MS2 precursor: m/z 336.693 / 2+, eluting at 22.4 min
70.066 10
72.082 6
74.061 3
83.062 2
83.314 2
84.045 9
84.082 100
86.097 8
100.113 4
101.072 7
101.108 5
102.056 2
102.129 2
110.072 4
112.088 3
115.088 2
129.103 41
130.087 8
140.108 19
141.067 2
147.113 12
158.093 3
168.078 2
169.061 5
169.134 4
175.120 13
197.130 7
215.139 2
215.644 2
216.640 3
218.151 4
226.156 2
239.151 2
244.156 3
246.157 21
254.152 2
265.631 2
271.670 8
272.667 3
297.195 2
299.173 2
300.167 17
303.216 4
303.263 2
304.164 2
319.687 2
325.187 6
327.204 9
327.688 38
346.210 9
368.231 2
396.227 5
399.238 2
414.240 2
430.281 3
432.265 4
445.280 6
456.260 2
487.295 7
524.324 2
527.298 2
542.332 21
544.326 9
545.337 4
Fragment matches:
| m/z | ion |
|---|---|
| 175.120 | y1 +R |
| 246.157 | y2 +A |
| 430.281 | y4 +IA |
| 215.644 | y4²⁺ |
| 244.156 | y5²⁺ +G |
| 544.326 | y6 +G |
| 272.667 | y6²⁺ |
| 300.167 | y3-NH3 |
| 527.298 | y6-NH3 |
| 168.078 | b2-H2O |
| 169.061 | b2-NH3 |
| 101.072 | a1 |
| 158.093 | a2 |
| 327.688 | prec-H2O²⁺ |
| 299.173 | internal GGIA |
| 84.045 | Q-NH3 immonium |
| 86.097 | L/I immonium |
| 112.088 | R-NH3 immonium |
Proposed peptide: QGGIAAR
ID confidence: fairly confident
Mods: none | Elemental formula: C27H49N11O9 | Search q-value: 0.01 | Source protein: Glutamate receptor-interacting protein 1 (GRIP1, Q9Y3R0) | Protein positions: 85-91 | Neutral mass: 671.371 Da | Residues the ladder does not order: I4-A5

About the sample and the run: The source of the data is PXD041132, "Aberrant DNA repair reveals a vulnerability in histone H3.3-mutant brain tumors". Sample from Homo sapiens. Sample conditions: strain: U2OS; material: cells (histone gel bands from total extract). The digestion used trypsin. Mass spectrometer: Q Exactive HF. Fragmentation method: HCD.